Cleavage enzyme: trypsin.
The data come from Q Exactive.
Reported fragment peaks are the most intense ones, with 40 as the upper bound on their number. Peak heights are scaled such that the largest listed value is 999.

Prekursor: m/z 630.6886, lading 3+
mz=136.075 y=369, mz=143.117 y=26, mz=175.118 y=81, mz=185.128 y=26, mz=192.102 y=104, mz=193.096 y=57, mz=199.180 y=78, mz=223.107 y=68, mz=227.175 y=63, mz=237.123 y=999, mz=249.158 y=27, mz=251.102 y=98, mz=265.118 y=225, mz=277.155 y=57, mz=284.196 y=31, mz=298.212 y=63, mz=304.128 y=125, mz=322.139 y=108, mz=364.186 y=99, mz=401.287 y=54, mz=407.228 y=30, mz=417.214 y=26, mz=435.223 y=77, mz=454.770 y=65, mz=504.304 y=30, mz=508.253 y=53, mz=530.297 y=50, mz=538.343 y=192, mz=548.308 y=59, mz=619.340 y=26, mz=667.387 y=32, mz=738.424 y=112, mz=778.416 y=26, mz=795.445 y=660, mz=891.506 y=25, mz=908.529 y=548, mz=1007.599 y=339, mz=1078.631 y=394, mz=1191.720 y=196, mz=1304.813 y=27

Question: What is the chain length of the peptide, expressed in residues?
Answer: 17 amino acid residues.

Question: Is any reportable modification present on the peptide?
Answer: No modifications to list.

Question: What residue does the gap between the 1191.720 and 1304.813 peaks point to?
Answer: gap=113.093; residue=leucine or isoleucine (L/I); residue mass=113.084

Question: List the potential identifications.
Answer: TYASYLLAVLGAEHLLR
Conf.: 99%

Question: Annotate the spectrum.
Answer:
| m/z | ion |
|---|---|
| 237.123 | a2 |
| 795.445 | y7 |
| 908.529 | y8 |
| 1078.631 | y10 |
| 136.075 | immonium Y |
| 1007.599 | y9 |
| 265.118 | b2 |
| 1191.720 | y11 |
| 538.343 | y4 |
| 304.128 | internal YAS-H2O |
| 738.424 | y6 |
| 322.139 | internal YAS |
| 364.186 | internal SYL |
| 251.102 | internal SY |
| 175.118 | y1 |
| 199.180 | internal LL-CO |
| 435.223 | internal ASYL |
| 223.107 | internal SY-CO |
| 454.770 | y8 2+ |
| 227.175 | internal LL |
| 298.212 | internal LLA |
| 277.155 | internal YL |
| 401.287 | y3 |
| 667.387 | y5 |
| 284.196 | internal LAV |
| 504.304 | y9 2+ |
| 1304.813 | y12 |
| 249.158 | internal YL-CO |
| 778.416 | y7-NH3 |
| 185.128 | internal LA |
| 891.506 | y8-NH3 |

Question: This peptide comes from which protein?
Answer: Ubiquinone biosynthesis O-methyltransferase, mitochondrial (MEDL_53020, A0A8S3UE40), residues 227 to 243.